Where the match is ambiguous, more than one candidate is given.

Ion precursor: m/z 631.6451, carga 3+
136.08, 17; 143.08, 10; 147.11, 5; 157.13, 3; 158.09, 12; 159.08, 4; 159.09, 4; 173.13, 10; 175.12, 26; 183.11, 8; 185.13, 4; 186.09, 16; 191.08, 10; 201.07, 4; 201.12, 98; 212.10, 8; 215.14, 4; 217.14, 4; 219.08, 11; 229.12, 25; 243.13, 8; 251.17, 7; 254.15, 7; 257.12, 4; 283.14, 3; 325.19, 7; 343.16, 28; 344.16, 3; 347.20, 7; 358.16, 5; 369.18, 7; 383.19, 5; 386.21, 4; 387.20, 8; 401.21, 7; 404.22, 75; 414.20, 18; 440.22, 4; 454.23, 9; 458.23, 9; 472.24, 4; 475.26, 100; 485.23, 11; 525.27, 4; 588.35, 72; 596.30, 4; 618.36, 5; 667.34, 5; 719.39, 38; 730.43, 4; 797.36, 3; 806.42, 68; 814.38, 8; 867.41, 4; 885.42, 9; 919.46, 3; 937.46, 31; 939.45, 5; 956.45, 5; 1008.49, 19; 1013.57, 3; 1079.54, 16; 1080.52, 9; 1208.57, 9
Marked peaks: 143.08 is internal AA | 157.13 is internal IA-CO | 158.09 is y1-NH3 | 159.08 is internal AS | 175.12 is y1 | 185.13 is internal IA | 186.09 is internal NA | 191.08 is internal MS-CO | 201.07 is internal MS-H2O | 201.12 is a2 | 215.14 is internal LE-CO | 219.08 is internal MS | 229.12 is b2 | 243.13 is internal LE | 257.12 is internal NAA | 343.16 is b3 | 344.16 is internal NAAS | 347.20 is y3 | 386.21 is y4-H2O | 387.20 is y4-NH3 | 404.22 is y4 | 414.20 is b4 | 458.23 is y5-NH3 | 475.26 is y5 | 485.23 is b5 | 588.35 is y6 | 667.34 is b7-H2O | 719.39 is y7 | 797.36 is b8-NH3 | 806.42 is y8 | 814.38 is b8 | 867.41 is b9-H2O | 885.42 is b9 | 919.46 is y9-H2O | 937.46 is y9 | 939.45 is b10-NH3 | 956.45 is b10 | 1008.49 is y10 | 1079.54 is y11 | 1208.57 is y12
Proposed peptide: DLNAASLEAAMSMIAGTAR
Certainty: confident, 99%
Calculated mass: 1891.9132 Da
Residues the ladder does not order: D1-L2, S6-L7, T17-A18

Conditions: Experimental condition: organism: human gut metagenome; material: feces. Peptides were generated by digestion with trypsin. Mass spectrometer: Q Exactive HF.